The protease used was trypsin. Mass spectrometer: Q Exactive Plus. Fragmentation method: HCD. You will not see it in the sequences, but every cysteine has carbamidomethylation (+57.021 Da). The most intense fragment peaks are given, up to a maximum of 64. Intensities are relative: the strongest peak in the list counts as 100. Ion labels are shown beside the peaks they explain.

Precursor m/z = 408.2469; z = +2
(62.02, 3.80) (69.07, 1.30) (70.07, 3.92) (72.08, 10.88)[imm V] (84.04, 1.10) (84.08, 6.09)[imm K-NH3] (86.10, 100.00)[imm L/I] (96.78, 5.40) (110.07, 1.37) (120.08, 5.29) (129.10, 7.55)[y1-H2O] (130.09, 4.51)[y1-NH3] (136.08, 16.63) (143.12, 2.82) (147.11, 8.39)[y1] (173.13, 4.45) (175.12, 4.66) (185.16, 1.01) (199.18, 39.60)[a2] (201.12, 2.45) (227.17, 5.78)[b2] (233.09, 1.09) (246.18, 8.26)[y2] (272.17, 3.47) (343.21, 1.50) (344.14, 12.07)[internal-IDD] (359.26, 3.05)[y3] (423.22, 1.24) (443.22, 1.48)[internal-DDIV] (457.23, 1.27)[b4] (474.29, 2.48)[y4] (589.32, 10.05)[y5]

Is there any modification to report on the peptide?
No, none.

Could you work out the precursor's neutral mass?
Evaluating 2 × (m/z − 1.00728) gives 814.479 Da.

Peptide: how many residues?
Peptide length = 7 residues.

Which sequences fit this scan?
LIDDIVK - 99%

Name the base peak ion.
It is imm L/I at m/z 86.10: the immonium ion of leucine or isoleucine.

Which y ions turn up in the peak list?
y1, y2, y3, y4 and y5.